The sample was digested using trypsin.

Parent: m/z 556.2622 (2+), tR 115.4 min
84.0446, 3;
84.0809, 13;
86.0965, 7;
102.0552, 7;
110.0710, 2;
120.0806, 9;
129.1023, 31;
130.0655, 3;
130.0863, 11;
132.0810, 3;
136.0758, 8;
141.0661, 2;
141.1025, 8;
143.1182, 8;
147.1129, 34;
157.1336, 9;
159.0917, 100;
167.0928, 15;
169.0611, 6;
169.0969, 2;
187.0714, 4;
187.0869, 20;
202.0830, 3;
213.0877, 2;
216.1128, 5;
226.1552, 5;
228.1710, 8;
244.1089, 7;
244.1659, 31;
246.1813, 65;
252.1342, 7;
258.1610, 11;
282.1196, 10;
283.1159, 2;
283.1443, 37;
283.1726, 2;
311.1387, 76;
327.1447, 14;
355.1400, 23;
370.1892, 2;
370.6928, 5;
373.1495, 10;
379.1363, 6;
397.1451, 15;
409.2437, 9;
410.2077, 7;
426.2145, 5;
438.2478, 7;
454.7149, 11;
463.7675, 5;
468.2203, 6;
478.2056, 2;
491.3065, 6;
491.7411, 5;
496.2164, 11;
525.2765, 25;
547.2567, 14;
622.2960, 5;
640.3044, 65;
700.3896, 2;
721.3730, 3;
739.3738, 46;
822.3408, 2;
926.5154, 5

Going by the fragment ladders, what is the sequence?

The precursor at m/z 556.2622 with charge 2+ has a neutral mass of 1110.510 Da.

Here is the y series, read from the C-terminus and starting from water plus a proton (19.018):
y1 147.1129: +128.0951 = K
y2 244.1659: +97.0530 = P
y3 438.2478: +194.0819 = H(+57.02)
y4 525.2765: +87.0287 = S
y5 640.3044: +115.0279 = D
y6 739.3738: +99.0694 = V
Going from the last y ion to the whole peptide (MH+): 372.14 = possibly W + W

b series | from N-terminus | start H+ (1.007):
b(n) 187.0714: +186.0641 = tentatively W, or A + D, or E + G, order unknown
b(n) 373.1495: +186.0781 = W

Partial sequence: <gap 186.0641>WVDSH(cam)PK.

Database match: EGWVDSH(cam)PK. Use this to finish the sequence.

The gap of 186.0641 is EG, calculated 186.064.
The peptide's calculated mass is 1110.509 Da.

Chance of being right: 90%
Assigned peaks:
147.1129,y_1 +K
244.1659,y_2 +P
438.2478,y_3 +H(cam)
525.2765,y_4 +S
640.3044,y_5 +D
739.3738,y_6 +V
370.1892,y_6 2+
491.7411,y_8 2+ +GW
187.0714,b_2 +EG
373.1495,b_3 +W
129.1023,y_1-H2O
130.0863,y_1-NH3
226.1552,y_2-H2O
622.2960,y_5-H2O
454.7149,y_7-NH3 2+
169.0611,b_2-H2O
355.1400,b_3-H2O
102.0552,a_1
547.2567,precursor-H2O 2+
216.1128,int. GW-CO
244.1089,int. GW
282.1196,int. SH(cam)
379.1363,int. DSH(cam)-H2O
397.1451,int. DSH(cam)
496.2164,int. VDSH(cam)
84.0446,immonium E-H2O
84.0809,immonium K-NH3
110.0710,immonium H
159.0917,immonium W